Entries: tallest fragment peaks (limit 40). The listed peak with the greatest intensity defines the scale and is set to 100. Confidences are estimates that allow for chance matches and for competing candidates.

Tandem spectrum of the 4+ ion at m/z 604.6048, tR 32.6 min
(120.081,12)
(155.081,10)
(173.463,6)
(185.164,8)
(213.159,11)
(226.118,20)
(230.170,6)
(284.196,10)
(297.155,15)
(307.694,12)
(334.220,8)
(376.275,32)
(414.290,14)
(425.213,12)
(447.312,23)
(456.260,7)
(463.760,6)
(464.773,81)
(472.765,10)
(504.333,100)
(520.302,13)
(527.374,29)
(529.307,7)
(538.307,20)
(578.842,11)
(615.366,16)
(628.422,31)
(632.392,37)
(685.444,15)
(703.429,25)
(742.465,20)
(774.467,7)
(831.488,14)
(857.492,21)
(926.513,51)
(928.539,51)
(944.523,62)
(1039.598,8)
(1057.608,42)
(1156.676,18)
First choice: (+229.16)-IALTGGN(+0.98)SLVIAFPGAAQGAK(+229.16)
Est. probability: 99%
Modified residues: a TMT 6/10/11-plex tag on the N-terminus, deamidation on N7 and a TMT 6/10/11-plex tag on K21 | Monoisotopic mass: 2414.3939 Da | Explained intensity: 92% | Bonds covered: 18 of 20 | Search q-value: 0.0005 | Source protein: Cytochrome b-c1 complex subunit 2, mitochondrial (CTHT_0007240, G0RYM7) | Position in protein: 263-283 | Taxon: Chaetomium thermophilum | Observed mass: 2414.390 Da
Peak identities: y1+ +K(+229.16) at 376.28, y2+ +A at 447.31, y3+ +G at 504.33, y4+ +Q at 632.39, y5+ +A at 703.43, y6+ +A at 774.47, y7+ +G at 831.49, y8+ +P at 928.54, y8++ at 464.77, y9++ +F at 538.31, b2+ +(+229.16)-IA at 414.29, b3+ +L at 527.37, b4+ +T at 628.42, b5+ +G at 685.44, b6+ +G at 742.47, b7+ +N(+0.98) at 857.49, b8+ +S at 944.52, b9+ +L at 1057.61, b10+ +V at 1156.68, y4-NH3+ at 615.37, y8-NH3++ at 456.26, b8-H2O+ at 926.51, b9-H2O+ at 1039.60, PG internal at 155.08, LV-CO internal at 185.16, LV internal at 213.16, PGA internal at 226.12, VIA internal at 284.20, PGAA internal at 297.16, PGAAQ internal at 425.21, immonium F at 120.08, whole tag at 230.17

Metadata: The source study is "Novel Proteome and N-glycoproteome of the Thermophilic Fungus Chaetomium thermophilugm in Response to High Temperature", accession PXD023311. Sample source (organism): Thermochaetoides thermophila. Conditions of this sample: strain: CGMCC 3.17990; material: mycelium; medium: CCM medium; time: 3 days growth; temperature: 30, 50 and 55 °C mixed in one TMT set; fraction: 4. Enzyme: trypsin. Which instrument and fragmentation? Q Exactive Plus and HCD.